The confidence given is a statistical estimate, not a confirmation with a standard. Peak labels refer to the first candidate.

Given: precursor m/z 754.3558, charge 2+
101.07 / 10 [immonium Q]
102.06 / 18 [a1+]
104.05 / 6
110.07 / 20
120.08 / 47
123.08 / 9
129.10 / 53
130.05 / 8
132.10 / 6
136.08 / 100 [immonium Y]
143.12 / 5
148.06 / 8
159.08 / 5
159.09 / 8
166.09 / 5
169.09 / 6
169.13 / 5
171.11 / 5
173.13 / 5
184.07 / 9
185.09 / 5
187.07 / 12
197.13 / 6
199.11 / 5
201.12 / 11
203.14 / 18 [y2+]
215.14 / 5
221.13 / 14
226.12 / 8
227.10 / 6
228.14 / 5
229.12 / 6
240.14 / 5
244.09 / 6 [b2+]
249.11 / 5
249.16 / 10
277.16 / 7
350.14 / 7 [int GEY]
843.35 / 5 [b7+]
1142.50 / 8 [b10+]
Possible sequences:
* ENLNDQELGEYLA (good, 90%)
Molecular formula: C64H98N16O26 | Monoisotopic mass: 1506.6838 Da | Mass error: +8.8 ppm | Backbone bonds with an ion: 4 of 12 | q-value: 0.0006 | Protein match: Secretogranin-2 (Scg2, Q03517)

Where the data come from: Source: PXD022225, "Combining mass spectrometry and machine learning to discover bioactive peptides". The sample was taken from Mus musculus. Recorded for this sample: material: brain; strain: C57BL/KS; genotype: Lepr db/+; health: lean control; time: age 15 weeks. Which protease was used? None; the peptides were measured undigested. Peptide fragmentation: HCD.